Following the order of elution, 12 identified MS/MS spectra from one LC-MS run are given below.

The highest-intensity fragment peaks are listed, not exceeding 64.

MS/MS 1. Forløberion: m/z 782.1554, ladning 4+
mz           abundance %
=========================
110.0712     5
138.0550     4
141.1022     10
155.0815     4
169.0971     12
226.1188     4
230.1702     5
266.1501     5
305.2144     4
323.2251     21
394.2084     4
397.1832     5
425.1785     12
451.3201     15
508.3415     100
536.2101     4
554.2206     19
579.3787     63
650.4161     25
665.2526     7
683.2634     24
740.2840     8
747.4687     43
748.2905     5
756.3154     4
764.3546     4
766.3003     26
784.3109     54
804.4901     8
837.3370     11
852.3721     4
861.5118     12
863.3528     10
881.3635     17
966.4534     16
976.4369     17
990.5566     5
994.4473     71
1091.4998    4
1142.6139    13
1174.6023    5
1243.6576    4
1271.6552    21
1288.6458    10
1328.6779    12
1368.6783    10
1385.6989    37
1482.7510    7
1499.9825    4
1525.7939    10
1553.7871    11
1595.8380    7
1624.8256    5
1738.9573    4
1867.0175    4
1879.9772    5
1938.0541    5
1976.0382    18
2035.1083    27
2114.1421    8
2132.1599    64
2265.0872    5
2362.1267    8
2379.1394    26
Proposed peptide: (tmtpro)-TEGHEETPLPPAQSQTQEGGPAAGK(tmtpro)
Posterior probability: 90%
Molecular formula: C121[13C]14H215N33[15N]4O47 | Backbone bonds with an ion: 8 of 24 | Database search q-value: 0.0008 | Measured neutral mass: 3124.592 Da
Peaks accounted for: immonium H at 110.0712, internal GPA at 226.1188, internal PPA at 266.1501, cleaved tag at 305.2144, internal PPAQ at 394.2084, y1 at 451.3201, y2 at 508.3415, y3 at 579.3787, y4 at 650.4161, y5 at 747.4687, y6 at 804.4901, y7 at 861.5118, y8 at 990.5566, b18 at 2265.0872, b20-NH3 at 2362.1267, b20 at 2379.1394

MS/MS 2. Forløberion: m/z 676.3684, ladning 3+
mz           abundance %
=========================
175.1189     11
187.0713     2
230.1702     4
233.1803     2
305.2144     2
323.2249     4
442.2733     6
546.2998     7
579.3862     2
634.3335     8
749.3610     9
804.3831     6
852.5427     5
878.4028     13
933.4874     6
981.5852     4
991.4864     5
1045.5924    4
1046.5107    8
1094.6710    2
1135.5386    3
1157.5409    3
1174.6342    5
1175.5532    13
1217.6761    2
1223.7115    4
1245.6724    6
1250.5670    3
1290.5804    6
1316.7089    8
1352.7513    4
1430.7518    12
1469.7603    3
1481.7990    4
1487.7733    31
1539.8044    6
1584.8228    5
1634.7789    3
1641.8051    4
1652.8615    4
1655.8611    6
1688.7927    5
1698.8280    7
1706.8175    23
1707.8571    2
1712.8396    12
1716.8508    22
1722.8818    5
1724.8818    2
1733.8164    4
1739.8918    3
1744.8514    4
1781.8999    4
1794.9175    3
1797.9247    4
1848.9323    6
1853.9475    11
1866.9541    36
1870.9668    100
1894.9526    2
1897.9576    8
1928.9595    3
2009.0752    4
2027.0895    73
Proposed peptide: (tmtpro)-K(tmtpro)DELEEENGSLR
Posterior probability: 90%
Molecular formula: C73[13C]14H145N19[15N]4O31 | Backbone bonds with an ion: 10 of 11 | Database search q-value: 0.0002 | Measured neutral mass: 2026.083 Da
Peaks accounted for: y1 at 175.1189, cleaved tag at 305.2144, y5 at 546.2998, y7 at 804.3831, b2 at 852.5427, b3 at 981.5852, y9 at 1046.5107, b4 at 1094.6710, y10-H2O at 1157.5409, y10 at 1175.5532, b5 at 1223.7115, y11 at 1290.5804, b6 at 1352.7513, b7 at 1481.7990, b9 at 1652.8615, b10-NH3 at 1722.8818, b10 at 1739.8918, precursor at 2027.0895

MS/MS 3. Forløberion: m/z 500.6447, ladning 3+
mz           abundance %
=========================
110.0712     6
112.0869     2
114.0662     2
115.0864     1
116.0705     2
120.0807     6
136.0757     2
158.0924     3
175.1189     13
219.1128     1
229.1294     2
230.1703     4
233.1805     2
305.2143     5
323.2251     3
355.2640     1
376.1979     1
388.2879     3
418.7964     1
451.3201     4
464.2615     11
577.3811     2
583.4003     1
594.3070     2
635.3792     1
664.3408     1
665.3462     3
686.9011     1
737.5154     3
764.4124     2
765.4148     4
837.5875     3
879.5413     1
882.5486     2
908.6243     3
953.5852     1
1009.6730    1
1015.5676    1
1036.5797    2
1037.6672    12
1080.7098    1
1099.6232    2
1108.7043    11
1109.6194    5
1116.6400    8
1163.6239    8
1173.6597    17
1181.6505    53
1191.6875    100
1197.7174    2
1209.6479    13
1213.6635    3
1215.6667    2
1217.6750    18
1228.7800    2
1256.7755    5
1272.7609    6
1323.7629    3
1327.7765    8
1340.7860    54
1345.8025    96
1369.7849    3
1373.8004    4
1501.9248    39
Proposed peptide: (tmtpro)-K(tmtpro)VAEAFAR
Posterior probability: 90%
Molecular formula: C56[13C]14H116N14[15N]4O17 | Backbone bonds with an ion: 4 of 7 | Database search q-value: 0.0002 | Measured neutral mass: 1498.912 Da
Peaks accounted for: immonium R-NH3 at 112.0869, immonium F at 120.0807, y1-NH3 at 158.0924, y1 at 175.1189, y2-NH3 at 229.1294, cleaved tag at 305.2143, y3-NH3 at 376.1979, b2(2+) at 418.7964, y4 at 464.2615, y6 at 664.3408, b1 at 737.5154

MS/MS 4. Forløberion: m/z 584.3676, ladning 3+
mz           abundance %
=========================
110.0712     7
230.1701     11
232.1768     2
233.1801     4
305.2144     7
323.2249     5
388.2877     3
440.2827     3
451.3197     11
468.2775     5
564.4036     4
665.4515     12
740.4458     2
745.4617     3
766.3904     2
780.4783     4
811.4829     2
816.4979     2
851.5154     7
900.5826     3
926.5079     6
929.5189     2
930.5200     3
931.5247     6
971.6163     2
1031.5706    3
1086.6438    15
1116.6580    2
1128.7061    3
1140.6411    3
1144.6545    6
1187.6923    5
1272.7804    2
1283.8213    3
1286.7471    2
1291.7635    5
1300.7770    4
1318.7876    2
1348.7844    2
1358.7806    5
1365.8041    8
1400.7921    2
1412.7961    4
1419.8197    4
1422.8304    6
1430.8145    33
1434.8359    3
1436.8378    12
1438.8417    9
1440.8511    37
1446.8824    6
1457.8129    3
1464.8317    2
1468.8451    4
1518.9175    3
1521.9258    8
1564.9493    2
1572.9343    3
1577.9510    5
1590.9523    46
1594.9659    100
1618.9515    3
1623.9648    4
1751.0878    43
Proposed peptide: (tmtpro)-YK(tmtpro)ADTLK(tmtpro)
Posterior probability: 90%
Molecular formula: C62[13C]21H138N12[15N]6O21 | Backbone bonds with an ion: 6 of 6 | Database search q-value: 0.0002 | Measured neutral mass: 1750.081 Da
Peaks accounted for: cleaved tag at 305.2144, a1 at 440.2827, y1 at 451.3197, b1 at 468.2775, y2 at 564.4036, y3 at 665.4515, y4 at 780.4783, y5 at 851.5154, b2 at 900.5826, b3 at 971.6163, b4 at 1086.6438, b5 at 1187.6923, a6 at 1272.7804, y6 at 1283.8213, b6 at 1300.7770, precursor at 1751.0878

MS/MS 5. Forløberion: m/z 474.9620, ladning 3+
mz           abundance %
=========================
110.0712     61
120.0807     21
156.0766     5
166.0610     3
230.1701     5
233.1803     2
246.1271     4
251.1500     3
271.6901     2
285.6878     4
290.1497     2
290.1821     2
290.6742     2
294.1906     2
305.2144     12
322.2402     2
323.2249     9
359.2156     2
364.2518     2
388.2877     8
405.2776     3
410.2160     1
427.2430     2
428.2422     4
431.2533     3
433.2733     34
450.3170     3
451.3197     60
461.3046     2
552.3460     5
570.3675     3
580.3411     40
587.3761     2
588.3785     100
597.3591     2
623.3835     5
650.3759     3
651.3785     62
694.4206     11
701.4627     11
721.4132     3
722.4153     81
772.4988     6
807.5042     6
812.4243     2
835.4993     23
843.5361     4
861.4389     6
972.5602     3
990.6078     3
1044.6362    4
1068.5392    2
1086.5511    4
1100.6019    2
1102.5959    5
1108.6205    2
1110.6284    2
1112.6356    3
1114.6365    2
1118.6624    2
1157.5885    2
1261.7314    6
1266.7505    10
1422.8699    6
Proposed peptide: (tmtpro)-QFAAIHK(tmtpro)
Posterior probability: 99%
Molecular formula: C54[13C]14H109N13[15N]4O15 | Backbone bonds with an ion: 6 of 6 | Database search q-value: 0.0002 | Measured neutral mass: 1421.864 Da
Peaks accounted for: immonium H at 110.0712, immonium F at 120.0807, internal IH at 251.1500, internal FAA at 290.1497, cleaved tag at 305.2144, a1 at 405.2776, b1 at 433.2733, y1 at 451.3197, a2 at 552.3460, y2-H2O at 570.3675, b2 at 580.3411, y2 at 588.3785, a3 at 623.3835, b3 at 651.3785, a4 at 694.4206, y3 at 701.4627, b4 at 722.4153, y4 at 772.4988, a5 at 807.5042, b5 at 835.4993, y5 at 843.5361, b6 at 972.5602, y6 at 990.6078, precursor at 1422.8699

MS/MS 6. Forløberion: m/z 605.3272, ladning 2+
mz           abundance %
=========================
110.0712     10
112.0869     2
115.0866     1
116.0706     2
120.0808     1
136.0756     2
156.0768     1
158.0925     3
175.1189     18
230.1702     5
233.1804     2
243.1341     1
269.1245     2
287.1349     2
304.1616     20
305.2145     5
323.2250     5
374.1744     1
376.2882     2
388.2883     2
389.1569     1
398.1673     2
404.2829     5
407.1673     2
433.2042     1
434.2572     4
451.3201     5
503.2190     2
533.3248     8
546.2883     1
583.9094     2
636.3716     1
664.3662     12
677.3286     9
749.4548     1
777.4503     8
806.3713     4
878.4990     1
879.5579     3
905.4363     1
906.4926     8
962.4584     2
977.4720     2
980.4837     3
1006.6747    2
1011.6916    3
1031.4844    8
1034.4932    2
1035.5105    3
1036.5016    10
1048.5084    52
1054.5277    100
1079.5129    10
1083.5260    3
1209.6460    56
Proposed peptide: (tmtpro)-VEMLEER
Posterior probability: 99%
Molecular formula: C45[13C]7H89N11[15N]2O17S | Backbone bonds with an ion: 6 of 6 | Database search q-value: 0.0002 | Measured neutral mass: 1208.640 Da
Peaks accounted for: immonium R-NH3 at 112.0869, y1-NH3 at 158.0925, y1 at 175.1189, y2-NH3 at 287.1349, y2 at 304.1616, cleaved tag at 305.2145, internal EML at 374.1744, a1 at 376.2882, b1 at 404.2829, y3 at 433.2042, internal EMLE at 503.2190, b2 at 533.3248, y4 at 546.2883, a3 at 636.3716, b3 at 664.3662, y5 at 677.3286, a4 at 749.4548, b4 at 777.4503, y6 at 806.3713, a5 at 878.4990, b5 at 906.4926, precursor at 1209.6460

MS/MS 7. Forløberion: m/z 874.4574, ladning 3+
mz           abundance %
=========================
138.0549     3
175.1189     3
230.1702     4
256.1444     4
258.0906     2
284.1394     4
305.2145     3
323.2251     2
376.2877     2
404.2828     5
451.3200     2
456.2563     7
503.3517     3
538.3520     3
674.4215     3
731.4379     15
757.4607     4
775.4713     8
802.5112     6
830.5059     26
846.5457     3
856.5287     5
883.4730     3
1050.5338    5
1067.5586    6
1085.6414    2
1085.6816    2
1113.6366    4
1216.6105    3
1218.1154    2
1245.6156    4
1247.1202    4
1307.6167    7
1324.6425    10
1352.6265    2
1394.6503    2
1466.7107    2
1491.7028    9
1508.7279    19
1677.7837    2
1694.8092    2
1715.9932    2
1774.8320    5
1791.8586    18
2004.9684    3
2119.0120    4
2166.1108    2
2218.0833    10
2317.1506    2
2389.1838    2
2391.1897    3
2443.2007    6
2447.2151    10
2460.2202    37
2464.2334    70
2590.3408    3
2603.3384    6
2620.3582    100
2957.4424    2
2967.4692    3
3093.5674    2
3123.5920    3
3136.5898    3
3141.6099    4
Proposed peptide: (tmtpro)-VVNGGVPWPSPC(cam)PSPSSRPPSR
Posterior probability: 99%
Molecular formula: C109[13C]7H182N32[15N]2O33S | Backbone bonds with an ion: 13 of 21 | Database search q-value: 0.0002 | Measured neutral mass: 2620.350 Da
Peaks accounted for: y1 at 175.1189, cleaved tag at 305.2145, a1 at 376.2877, b1 at 404.2828, y4 at 456.2563, b2 at 503.3517, b4 at 674.4215, b5 at 731.4379, a6 at 802.5112, b6 at 830.5059, y8 at 883.4730, y10-NH3 at 1050.5338, y10 at 1067.5586, a8 at 1085.6414, b8 at 1113.6366, y12-NH3 at 1307.6167, y12 at 1324.6425, y13-NH3 at 1394.6503, y14-NH3 at 1491.7028, y14 at 1508.7279, y15-NH3 at 1677.7837, y15 at 1694.8092, y16-NH3 at 1774.8320, y16 at 1791.8586, y19 at 2004.9684, y20 at 2119.0120, b18 at 2166.1108, y21 at 2218.0833

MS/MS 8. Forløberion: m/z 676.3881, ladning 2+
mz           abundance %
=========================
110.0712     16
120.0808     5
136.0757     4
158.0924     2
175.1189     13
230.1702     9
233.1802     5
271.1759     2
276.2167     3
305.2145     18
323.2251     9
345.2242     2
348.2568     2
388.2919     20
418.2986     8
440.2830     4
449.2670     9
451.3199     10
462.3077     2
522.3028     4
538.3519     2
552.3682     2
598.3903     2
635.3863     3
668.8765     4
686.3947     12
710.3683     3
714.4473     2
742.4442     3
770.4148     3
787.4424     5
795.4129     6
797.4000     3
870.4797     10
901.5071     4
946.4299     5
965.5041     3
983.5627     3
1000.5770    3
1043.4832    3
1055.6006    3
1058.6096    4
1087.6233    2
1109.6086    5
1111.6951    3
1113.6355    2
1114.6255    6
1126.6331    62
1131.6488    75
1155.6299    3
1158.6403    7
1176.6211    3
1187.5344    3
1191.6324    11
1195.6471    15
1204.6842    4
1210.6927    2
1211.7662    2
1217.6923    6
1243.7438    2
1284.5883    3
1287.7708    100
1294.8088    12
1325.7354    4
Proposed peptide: (tmtpro)-LM(ox)TGAGNVLR
Posterior probability: 90%
Molecular formula: C51[13C]7H103N15[15N]2O17S | Backbone bonds with an ion: 5 of 9 | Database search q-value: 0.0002 | Measured neutral mass: 1350.762 Da
Peaks accounted for: y1-NH3 at 158.0924, y1 at 175.1189, y2-NH3 at 271.1759, cleaved tag at 305.2145, b1 at 418.2986, y7 at 686.3947, y8-NH3 at 770.4148, y8 at 787.4424, y9-CH4SO at 870.4797, b7-CH4SO at 901.5071, b7 at 965.5041, b8-CH4SO at 1000.5770

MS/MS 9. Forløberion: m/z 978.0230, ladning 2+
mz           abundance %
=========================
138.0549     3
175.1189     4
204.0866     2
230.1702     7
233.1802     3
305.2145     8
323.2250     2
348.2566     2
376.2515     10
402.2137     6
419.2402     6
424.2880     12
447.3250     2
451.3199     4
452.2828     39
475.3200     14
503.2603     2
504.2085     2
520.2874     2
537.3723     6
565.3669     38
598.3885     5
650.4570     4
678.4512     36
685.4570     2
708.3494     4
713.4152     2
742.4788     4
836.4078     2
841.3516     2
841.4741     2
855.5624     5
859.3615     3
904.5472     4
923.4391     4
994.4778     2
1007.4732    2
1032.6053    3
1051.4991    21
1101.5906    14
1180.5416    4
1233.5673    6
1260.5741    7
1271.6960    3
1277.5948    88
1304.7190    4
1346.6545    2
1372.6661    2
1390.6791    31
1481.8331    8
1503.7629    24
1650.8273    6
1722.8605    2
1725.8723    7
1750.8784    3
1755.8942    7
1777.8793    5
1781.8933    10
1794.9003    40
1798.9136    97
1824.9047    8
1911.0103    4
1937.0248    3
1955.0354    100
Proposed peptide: (tmtpro)-FILPEGASQGMTPFR
Posterior probability: 99%
Molecular formula: C83[13C]7H140N20[15N]2O24S | Backbone bonds with an ion: 13 of 14 | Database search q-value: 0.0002 | Measured neutral mass: 1954.031 Da
Peaks accounted for: y1 at 175.1189, cleaved tag at 305.2145, y3-NH3 at 402.2137, y3 at 419.2402, a1 at 424.2880, b1 at 452.2828, y4-NH3 at 503.2603, y4 at 520.2874, a2 at 537.3723, b2 at 565.3669, a3 at 650.4570, b3 at 678.4512, y6 at 708.3494, y7 at 836.4078, b5 at 904.5472, y8 at 923.4391, y9 at 994.4778, b7 at 1032.6053, y10 at 1051.4991, y11 at 1180.5416, y12-NH3 at 1260.5741, y12 at 1277.5948, b10 at 1304.7190, y13-H2O at 1372.6661, y13 at 1390.6791, y14 at 1503.7629, precursor at 1955.0354

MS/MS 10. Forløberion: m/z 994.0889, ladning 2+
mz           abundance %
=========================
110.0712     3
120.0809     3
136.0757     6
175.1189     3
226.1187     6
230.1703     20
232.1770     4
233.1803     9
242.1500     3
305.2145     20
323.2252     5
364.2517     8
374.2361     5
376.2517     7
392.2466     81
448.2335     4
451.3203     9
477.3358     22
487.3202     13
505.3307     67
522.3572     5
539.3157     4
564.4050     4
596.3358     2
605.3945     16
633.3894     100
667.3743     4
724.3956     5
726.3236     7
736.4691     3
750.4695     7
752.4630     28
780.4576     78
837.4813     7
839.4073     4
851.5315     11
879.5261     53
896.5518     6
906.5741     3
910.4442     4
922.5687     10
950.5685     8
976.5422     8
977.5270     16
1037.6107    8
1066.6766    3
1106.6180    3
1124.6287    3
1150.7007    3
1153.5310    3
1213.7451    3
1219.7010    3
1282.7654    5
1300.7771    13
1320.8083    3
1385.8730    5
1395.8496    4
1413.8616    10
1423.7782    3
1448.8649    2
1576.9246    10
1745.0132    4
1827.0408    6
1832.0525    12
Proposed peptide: (tmtpro)-AYGAGLLSSIGELK(tmtpro)
Posterior probability: 90%
Molecular formula: C78[13C]14H153N17[15N]4O26 | Backbone bonds with an ion: 11 of 13 | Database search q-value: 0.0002 | Measured neutral mass: 1986.163 Da
Peaks accounted for: immonium Y at 136.0757, cleaved tag at 305.2145, b1 at 376.2517, y1 at 451.3203, b2 at 539.3157, y2 at 564.4050, b3 at 596.3358, b4 at 667.3743, b5 at 724.3956, y4 at 750.4695, b6 at 837.4813, a7 at 922.5687, b7 at 950.5685, b9-H2O at 1106.6180, b9 at 1124.6287, y8 at 1150.7007, b10-H2O at 1219.7010, y10 at 1320.8083, b12 at 1423.7782, y12 at 1448.8649

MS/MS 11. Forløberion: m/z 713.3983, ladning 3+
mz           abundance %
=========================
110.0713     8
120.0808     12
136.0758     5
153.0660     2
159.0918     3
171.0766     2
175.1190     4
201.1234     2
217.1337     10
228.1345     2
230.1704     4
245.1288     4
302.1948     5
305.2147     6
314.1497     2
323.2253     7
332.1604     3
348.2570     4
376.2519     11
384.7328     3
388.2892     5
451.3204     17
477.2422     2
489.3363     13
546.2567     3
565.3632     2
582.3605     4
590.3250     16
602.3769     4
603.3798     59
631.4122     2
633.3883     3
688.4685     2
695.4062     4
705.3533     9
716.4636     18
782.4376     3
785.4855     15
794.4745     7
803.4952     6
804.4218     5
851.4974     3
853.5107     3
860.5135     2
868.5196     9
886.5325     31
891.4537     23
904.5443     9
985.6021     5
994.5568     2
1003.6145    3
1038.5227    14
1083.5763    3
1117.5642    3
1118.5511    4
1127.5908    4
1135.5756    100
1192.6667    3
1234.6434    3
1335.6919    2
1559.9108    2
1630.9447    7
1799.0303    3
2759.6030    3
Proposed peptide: (tmtpro)-AINLSTVPFSVDLQSSR
Posterior probability: 99%
Molecular formula: C88[13C]7H157N23[15N]2O30 | Backbone bonds with an ion: 14 of 16 | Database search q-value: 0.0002 | Measured neutral mass: 2137.173 Da
Peaks accounted for: immonium F at 120.0808, y1 at 175.1190, internal LS at 201.1234, internal PF-CO at 217.1337, internal IN at 228.1345, internal PF at 245.1288, cleaved tag at 305.2147, y3-NH3 at 332.1604, a1 at 348.2570, b1 at 376.2519, y4 at 477.2422, b2 at 489.3363, internal PFSVD at 546.2567, y5 at 590.3250, b3 at 603.3798, a4 at 688.4685, y6 at 705.3533, b4 at 716.4636, b5-H2O at 785.4855, b5 at 803.4952, y7 at 804.4218, b6-H2O at 886.5325, y8 at 891.4537, b6 at 904.5443, b7-H2O at 985.6021, b7 at 1003.6145, y9 at 1038.5227, y10-H2O at 1117.5642, y10-NH3 at 1118.5511, y10 at 1135.5756, y11 at 1234.6434, y12 at 1335.6919

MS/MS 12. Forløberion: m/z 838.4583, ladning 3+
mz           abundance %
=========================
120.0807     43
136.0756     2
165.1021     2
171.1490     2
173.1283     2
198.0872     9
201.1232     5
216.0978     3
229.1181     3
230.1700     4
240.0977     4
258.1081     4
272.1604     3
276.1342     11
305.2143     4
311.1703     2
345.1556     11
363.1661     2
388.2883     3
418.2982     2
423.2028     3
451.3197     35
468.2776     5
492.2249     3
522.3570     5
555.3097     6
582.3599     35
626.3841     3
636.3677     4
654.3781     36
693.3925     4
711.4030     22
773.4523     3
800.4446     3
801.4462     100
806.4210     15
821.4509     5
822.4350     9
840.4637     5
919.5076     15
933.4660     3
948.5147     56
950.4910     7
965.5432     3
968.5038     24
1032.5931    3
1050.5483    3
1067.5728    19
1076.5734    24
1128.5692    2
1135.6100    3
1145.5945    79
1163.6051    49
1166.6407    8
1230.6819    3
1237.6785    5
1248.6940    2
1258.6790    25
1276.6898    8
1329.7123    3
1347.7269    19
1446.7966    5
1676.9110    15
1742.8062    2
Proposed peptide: (tmtpro)-YSVFFQSLAVVEQEMK(tmtpro)
Posterior probability: 99%
Molecular formula: C104[13C]14H183N21[15N]4O32S | Backbone bonds with an ion: 14 of 15 | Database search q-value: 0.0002 | Measured neutral mass: 2512.353 Da
Peaks accounted for: immonium F at 120.0807, immonium Y at 136.0756, internal SL-CO at 173.1283, internal QS-H2O at 198.0872, internal SL at 201.1232, internal QS at 216.0978, internal VE at 229.1181, internal EQ-H2O at 240.0977, internal EQ at 258.1081, internal SLA at 272.1604, internal FQ at 276.1342, cleaved tag at 305.2143, internal FQS-H2O at 345.1556, internal FQS at 363.1661, internal FFQ at 423.2028, y1 at 451.3197, b1 at 468.2776, b2 at 555.3097, y2 at 582.3599, a3 at 626.3841, b3-H2O at 636.3677, b3 at 654.3781, y3-H2O at 693.3925, y3 at 711.4030, a4 at 773.4523, b4 at 801.4462, y4-H2O at 821.4509, y4-NH3 at 822.4350, b5 at 948.5147, y5-H2O at 950.4910, y5 at 968.5038, y6-NH3 at 1050.5483, y6 at 1067.5728, b6 at 1076.5734, a7 at 1135.6100, b7-H2O at 1145.5945, b7 at 1163.6051, y7 at 1166.6407, y8 at 1237.6785, a8 at 1248.6940, b8-H2O at 1258.6790, b8 at 1276.6898, b9-H2O at 1329.7123, b9 at 1347.7269, b10 at 1446.7966

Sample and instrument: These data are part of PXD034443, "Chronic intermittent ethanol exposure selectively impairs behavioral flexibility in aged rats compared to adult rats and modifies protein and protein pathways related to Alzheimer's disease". Taxonomy: Rattus norvegicus. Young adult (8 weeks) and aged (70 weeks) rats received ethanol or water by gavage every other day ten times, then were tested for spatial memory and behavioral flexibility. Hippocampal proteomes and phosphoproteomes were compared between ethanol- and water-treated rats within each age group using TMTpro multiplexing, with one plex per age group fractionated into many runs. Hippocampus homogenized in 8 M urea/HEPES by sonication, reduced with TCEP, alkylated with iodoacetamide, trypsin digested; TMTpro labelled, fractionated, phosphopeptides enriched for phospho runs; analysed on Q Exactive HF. Recorded for this sample: material: hippocampus; time: young adult (8 weeks old at start); tmt mix: ethanol gavage and water gavage rats; fraction: 14. Protease for the digest: trypsin. Acquired on Q Exactive HF.